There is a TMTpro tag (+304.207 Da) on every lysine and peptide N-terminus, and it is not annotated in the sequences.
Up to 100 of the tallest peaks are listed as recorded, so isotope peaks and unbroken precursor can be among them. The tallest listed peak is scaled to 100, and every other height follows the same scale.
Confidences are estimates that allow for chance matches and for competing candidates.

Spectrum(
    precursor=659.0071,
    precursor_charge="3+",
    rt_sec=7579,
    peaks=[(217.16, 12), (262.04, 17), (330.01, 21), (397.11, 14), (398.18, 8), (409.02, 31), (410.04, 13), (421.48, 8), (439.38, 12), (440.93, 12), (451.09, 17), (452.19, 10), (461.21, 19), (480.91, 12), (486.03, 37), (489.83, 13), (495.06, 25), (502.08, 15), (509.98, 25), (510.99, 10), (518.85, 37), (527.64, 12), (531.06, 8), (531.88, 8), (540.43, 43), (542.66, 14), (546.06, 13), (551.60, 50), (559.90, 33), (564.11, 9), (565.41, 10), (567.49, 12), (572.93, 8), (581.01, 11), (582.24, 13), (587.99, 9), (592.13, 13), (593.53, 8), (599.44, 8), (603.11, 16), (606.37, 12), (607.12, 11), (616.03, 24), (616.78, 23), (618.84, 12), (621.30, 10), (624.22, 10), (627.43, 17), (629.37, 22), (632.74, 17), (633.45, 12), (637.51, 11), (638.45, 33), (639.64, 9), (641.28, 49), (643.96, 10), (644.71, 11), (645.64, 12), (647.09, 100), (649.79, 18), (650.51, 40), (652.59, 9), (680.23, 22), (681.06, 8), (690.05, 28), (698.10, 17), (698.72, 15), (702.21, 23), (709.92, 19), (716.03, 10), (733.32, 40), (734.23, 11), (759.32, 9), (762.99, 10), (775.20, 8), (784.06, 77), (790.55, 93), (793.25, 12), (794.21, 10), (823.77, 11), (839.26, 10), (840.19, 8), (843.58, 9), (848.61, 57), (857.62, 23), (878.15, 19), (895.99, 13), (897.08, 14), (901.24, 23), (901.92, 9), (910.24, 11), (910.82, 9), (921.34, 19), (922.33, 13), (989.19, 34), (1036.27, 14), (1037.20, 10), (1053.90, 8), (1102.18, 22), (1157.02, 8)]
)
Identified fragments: [(262.04, "y2"), (409.02, "y3"), (509.98, "y4"), (510.99, "y4 M+1"), (527.64, "y10 2+"), (540.43, "b7 2+"), (559.90, "b8-H2O 2+"), (581.01, "y5"), (633.45, "b9 2+"), (680.23, "b3"), (681.06, "b3 M+1"), (733.32, "b11 2+"), (784.06, "b12 2+"), (793.25, "b4"), (839.26, "y7"), (848.61, "b13-H2O 2+"), (857.62, "b13 2+"), (921.34, "b5"), (922.33, "b5 M+1")]
Top candidate: FVELQGTGEEATFSR (confidence 99%)
Modified residues: only the fixed ones; Monoisotopic mass: 1974.0019 Da; Intensity explained: 25%; Bonds covered: 10 of 14; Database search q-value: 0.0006; Order taken from the database: F1-E3, G6-T7, S14-R15

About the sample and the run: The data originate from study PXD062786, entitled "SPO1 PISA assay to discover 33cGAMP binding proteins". Species of origin: Bacillus phage SPO1. Infected lysate plus ligand (200 µM) heated 48–58 °C; soluble fraction reduced, alkylated, precipitated, trypsin/LysC digested, TMTpro 16-plex labelled, pooled, high-pH fractionated (6); Orbitrap Eclipse with FAIMS, 180-min nanoLC, SPS-MS3 quantification. Experimental condition: material: phage-infected cell lysate; extract: soluble protein after heat treatment (PISA); multiplexed conditions: buffer control, 3′3′-cGAMP 200 µM, 3′3′-cGG 200 µM; heat gradient 48–58 °C. The digesting enzyme was trypsin. The peptide ions were fragmented by CID; the mass spectrometer was Orbitrap Eclipse. Fragment masses are of low resolution, good to about 0.5 m/z.